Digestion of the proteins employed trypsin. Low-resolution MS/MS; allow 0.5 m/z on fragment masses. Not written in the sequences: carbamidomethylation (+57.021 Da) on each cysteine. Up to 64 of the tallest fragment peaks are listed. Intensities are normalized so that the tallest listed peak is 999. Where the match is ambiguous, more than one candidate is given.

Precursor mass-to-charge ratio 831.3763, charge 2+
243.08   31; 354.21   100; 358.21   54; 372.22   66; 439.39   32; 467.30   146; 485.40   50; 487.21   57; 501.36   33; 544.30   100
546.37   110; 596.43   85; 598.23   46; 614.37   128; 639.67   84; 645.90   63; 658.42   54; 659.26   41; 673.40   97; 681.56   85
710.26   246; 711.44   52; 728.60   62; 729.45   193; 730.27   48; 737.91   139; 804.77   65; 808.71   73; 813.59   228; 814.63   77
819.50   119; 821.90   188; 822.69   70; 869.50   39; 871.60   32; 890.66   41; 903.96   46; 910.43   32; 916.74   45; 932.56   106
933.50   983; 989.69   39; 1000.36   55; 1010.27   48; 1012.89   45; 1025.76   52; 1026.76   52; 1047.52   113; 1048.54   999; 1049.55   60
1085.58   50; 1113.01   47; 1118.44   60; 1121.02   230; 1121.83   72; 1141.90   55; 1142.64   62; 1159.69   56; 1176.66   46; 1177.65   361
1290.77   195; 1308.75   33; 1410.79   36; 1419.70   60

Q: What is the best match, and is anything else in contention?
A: EIELEDPYENM[Oxidation]GAK[Label:13C(6)15N(2)], 0.99

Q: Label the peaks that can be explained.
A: [(243.08, "b2"), (354.21, "b3-H2O"), (372.22, "b3"), (467.30, "b4-H2O"), (485.40, "b4"), (544.30, "y5"), (596.43, "b5-H2O"), (614.37, "b5"), (645.90, "y11^2"), (673.40, "y6"), (710.26, "y12^2"), (729.45, "b6"), (730.27, "b6 iso1"), (819.50, "y7-NH3"), (933.50, "y8"), (1048.54, "y9"), (1049.55, "y9 iso1"), (1118.44, "b9"), (1159.69, "y10-H2O"), (1177.65, "y10"), (1290.77, "y11")]

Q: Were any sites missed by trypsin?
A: No missed sites.